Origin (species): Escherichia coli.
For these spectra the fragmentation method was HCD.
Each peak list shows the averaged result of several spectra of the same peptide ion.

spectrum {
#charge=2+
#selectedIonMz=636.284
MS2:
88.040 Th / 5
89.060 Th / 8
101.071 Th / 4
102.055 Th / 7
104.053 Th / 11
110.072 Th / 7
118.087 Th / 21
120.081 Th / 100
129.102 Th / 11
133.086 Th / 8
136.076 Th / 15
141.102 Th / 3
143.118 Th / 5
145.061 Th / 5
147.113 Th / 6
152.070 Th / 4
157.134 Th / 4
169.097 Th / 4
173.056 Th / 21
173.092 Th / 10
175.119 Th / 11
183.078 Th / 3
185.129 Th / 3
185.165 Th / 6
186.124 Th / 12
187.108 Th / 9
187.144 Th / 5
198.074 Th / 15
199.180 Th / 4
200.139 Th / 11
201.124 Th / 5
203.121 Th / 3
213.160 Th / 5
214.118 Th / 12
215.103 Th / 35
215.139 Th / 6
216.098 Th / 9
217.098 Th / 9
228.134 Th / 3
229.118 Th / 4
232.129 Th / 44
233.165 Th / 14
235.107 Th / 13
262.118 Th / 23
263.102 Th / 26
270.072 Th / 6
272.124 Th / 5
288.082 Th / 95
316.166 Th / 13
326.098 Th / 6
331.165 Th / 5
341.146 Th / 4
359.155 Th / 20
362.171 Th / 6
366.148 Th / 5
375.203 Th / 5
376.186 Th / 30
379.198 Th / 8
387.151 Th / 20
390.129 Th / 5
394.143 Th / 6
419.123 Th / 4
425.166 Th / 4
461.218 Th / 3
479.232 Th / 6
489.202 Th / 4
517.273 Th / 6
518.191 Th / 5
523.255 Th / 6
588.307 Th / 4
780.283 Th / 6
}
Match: DGDVMN[Deamidated]FLFNV [almost certain, 99%]
Modified residues: deamidation on N6 | Molecular formula: C57H82N12O19S | Matched intensity: 64% | From protein: Ribosome-binding ATPase YchF (ychF, P0ABU2)
Marked peaks: imm F at 120.081 | b3 at 288.082 | y2 at 232.129 | y2-NH3 at 215.103 | N[Deamidated]FL internal at 376.186 | N[Deamidated]F internal at 263.102 | FN internal at 262.118 | y1 at 118.087 | b2 at 173.056 | b4 at 387.151 | a4 at 359.155 | N[Deamidated]F-CO internal at 235.107 | y2-H2O at 214.118 | imm M at 104.053 | y3 at 379.198 | N[Deamidated]FLF internal at 523.255 | b7 at 780.283 | b3-H2O at 270.072 | y3-NH3 at 362.171 | MN[Deamidated]F internal at 394.143 | LFN internal at 375.203 | b5 at 518.191 | a1 at 88.040 | a2 at 145.061 | GDV internal at 272.124